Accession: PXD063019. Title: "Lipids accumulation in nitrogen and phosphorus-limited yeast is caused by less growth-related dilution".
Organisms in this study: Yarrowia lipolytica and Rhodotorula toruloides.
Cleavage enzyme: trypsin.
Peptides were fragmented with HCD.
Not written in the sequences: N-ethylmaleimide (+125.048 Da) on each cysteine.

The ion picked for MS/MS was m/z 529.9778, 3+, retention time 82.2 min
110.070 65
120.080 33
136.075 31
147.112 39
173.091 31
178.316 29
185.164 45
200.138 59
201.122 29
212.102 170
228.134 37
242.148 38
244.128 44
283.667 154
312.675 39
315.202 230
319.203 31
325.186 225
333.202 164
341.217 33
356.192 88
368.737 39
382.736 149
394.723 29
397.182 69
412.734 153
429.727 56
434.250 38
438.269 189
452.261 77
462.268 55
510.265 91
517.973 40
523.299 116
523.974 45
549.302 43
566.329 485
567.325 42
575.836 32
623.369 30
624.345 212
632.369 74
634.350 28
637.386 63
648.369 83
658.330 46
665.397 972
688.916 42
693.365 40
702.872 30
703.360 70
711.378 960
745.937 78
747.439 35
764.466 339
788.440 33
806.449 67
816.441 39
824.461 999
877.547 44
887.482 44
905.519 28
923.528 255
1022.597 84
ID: PNIIQVVLSTAHPAK (confidence 99%)
Modifications: none | Theoretical neutral mass: 1586.9144 Da | Mass error: -1.8 ppm | Matched intensity: 83% | Cleavages seen: 13 of 14 | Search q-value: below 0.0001 | Neutral mass: 1586.912 Da | Specificity: one end was not made by the enzyme | Order not fixed by the main ion series: P13-A14
Assigned peaks: 110.070 [H immonium] | 147.112 [y1] | 173.091 [int. TA] | 200.138 [y2-18] | 201.122 [y2-17] | 212.102 [b2] | 228.134 [int. NI] | 242.148 [int. IQ] | 312.675 [y6^2] | 315.202 [y3] | 325.186 [b3] | 341.217 [int. NII] | 356.192 [y7^2] | 397.182 [int. STAH] | 412.734 [y8^2] | 434.250 [y4-18] | 438.269 [b4] | 452.261 [y4] | 462.268 [y9^2] | 523.299 [y5] | 523.974 [p-18^3] | 549.302 [b5-17] | 566.329 [b5] | 575.836 [y11^2] | 623.369 [y12-18^2] | 624.345 [y6] | 632.369 [y12^2] | 648.369 [b6-17] | 665.397 [b6] | 688.916 [y13^2] | 693.365 [y7-18] | 711.378 [y7] | 745.937 [y14^2] | 747.439 [b7-17] | 764.466 [b7] | 806.449 [y8-18] | 824.461 [y8] | 877.547 [b8] | 905.519 [y9-18] | 923.528 [y9] | 1022.597 [y10]